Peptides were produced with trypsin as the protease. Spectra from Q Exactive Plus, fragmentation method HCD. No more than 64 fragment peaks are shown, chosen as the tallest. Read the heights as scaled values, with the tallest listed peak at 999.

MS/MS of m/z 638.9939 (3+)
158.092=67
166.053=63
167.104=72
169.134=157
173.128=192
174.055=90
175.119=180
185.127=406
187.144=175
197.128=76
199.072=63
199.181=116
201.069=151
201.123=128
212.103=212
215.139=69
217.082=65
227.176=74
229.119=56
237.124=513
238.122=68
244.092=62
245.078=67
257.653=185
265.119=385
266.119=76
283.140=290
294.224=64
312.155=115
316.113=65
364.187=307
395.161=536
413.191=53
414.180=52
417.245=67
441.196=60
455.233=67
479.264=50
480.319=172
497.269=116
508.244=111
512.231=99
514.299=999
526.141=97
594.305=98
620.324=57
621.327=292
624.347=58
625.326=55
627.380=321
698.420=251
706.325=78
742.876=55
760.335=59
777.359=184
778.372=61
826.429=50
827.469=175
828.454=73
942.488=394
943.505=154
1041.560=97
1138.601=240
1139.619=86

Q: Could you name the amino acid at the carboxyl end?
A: Arginine [R].

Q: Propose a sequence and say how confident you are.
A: TYVMPNAPVDEAIPLER [0.99]

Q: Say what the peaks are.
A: 514.299 y4+, 237.124 a2+, 185.127 int. AI, 942.488 y8+, 265.119 b2+, 627.380 y5+, 364.187 b3+, 283.140 int. PNA, 698.420 y6+, 1138.601 y10+, 212.103 int. PN, 257.653 y4++, 777.359 b7+, 175.119 y1+, 827.469 y7+, 169.134 int. PV-CO, 497.269 y4-NH3+, 312.155 int. PVD, 1041.560 y9+, 706.325 b6+, 197.128 int. PV, 245.078 int. DE, 158.092 y1-NH3+, 417.245 y3+, 316.113 int. DEA, 217.082 int. DE-CO, 441.196 int. PVDE, 760.335 b7-NH3+, 414.180 int. MPNA, 479.264 int. PNAPV

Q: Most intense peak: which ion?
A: You are looking at y4+ at m/z 514.299, which corresponds to the last 4 residues (PLER), charge 1+.

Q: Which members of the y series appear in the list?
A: y1, y3, y4, y5, y6, y7, y8, y9 and y10.